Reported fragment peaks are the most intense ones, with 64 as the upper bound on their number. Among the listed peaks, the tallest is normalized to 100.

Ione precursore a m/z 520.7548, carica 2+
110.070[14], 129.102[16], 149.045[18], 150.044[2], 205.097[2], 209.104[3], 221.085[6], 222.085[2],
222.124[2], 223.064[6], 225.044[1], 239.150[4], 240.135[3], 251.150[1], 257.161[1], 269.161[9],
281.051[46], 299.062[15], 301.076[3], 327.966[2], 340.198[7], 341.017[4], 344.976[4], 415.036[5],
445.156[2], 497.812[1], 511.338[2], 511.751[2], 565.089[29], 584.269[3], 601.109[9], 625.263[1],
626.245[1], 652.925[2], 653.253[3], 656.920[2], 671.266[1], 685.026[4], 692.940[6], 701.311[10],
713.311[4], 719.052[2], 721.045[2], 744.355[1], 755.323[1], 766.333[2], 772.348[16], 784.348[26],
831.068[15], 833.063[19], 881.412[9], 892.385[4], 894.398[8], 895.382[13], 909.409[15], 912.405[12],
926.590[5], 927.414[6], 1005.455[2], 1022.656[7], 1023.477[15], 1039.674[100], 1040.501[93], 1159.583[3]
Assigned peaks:
- 110.070: imm(H)
- 239.150: b2-H2O
- 240.135: b2-NH3
- 251.150: y2-H2O
- 257.161: b2
- 269.161: y2
- 340.198: y3
- 445.156: int(AEED)
- 511.751: prec-H2O++
- 584.269: y5
- 701.311: b6
- 713.311: y6
- 744.355: a7
- 755.323: b7-NH3
- 766.333: y7-H2O
- 772.348: b7
- 784.348: y7
- 881.412: a8
- 892.385: b8-NH3
- 894.398: y8-H2O
- 895.382: y8-NH3
- 909.409: b8
- 912.405: y8
- 1040.501: prec
Matches:
  KQAEEDAHL 0.99
Modified residues: none; Chemical formula: C43H69N13O17; Error: +1.5 ppm; Matched intensity: 41%; Cleavages seen: 7 of 8; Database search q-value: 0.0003; Protein: Enolase-phosphatase E1 (ENOPH1, Q9UHY7); Protein positions: 61-69; Organism: Homo sapiens; Order taken from the database: E5-D6

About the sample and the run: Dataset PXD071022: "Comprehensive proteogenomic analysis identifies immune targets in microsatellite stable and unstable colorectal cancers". The sample originates from Homo sapiens. The sample: material: primary tumor tissue (colon); clinical group: mucinous adenocarcinoma; extract: HLA class I peptides (W6/32 immunoprecipitation). The spectra come from peptides that were not subjected to protease digestion. Measured on Orbitrap Ascend.